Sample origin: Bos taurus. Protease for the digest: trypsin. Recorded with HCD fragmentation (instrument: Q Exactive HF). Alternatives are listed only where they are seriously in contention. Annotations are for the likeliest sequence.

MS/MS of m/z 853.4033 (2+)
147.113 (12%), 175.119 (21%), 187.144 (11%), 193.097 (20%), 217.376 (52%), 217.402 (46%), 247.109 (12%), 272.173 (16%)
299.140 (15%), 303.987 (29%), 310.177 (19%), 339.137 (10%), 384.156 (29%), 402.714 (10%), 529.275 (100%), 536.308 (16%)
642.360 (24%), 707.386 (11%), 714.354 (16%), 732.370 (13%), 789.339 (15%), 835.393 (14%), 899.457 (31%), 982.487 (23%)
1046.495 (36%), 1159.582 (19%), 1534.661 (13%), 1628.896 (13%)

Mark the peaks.
  175.119 y1 +R
  529.275 y4 +PQE
  642.360 y5 +L
  899.457 y7 +QE
  1046.495 y8 +M(ox)
  1159.582 y9 +L
  384.156 b3 +GYY
  193.097 a2

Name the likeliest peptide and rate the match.
1. GYYYLM(ox)QELPQER: good, 90%